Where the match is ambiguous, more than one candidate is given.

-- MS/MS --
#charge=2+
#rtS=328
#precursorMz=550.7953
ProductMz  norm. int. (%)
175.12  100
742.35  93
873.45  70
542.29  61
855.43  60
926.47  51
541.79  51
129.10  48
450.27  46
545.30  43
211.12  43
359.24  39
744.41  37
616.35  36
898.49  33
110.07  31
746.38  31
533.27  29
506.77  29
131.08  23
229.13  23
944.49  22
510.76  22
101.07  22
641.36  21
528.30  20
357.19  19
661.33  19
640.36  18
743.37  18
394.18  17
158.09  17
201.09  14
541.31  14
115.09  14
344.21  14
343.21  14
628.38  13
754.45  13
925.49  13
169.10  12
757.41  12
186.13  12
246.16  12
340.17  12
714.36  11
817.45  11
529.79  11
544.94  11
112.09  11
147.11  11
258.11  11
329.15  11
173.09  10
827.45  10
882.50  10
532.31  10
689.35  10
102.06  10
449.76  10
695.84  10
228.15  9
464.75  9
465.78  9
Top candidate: AREQAGELAR (confidence 0.99)
PTMs: none
Formula: C44H77N17O16
Calculated mass: 1099.5734 Da
Mass error: +2.4 ppm
Share of listed intensity explained: 56%
Cleavages seen: 7 of 9
Organism: Acididesulfobacillus acetoxydans
Order not fixed by the main ion series: A1-R2, G6-E7
Matched peaks:
175.12	y1 +R
246.16	y2 +A
359.24	y3 +L
545.30	y5 +GE
616.35	y6 +A
744.41	y7 +Q
873.45	y8 +E
228.15	b2 +AR
357.19	b3 +E
742.35	b7
855.43	b8 +L
926.47	b9 +A
158.09	y1-NH3
229.13	y2-NH3
506.77	y9-NH3++
211.12	b2-NH3
340.17	b3-NH3
714.36	a7
541.79	precursor-H2O++
542.29	precursor-NH3++
258.11	int. EQ
101.07	Q immonium
102.06	E immonium
112.09	R-NH3 immonium

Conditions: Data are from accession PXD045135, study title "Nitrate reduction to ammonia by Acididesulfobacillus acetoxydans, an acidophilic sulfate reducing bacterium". The analysed material came from Acididesulfobacillus acetoxydans. Proteins were cut into peptides with trypsin. Spectra from Orbitrap Exploris 480, fragmentation method HCD.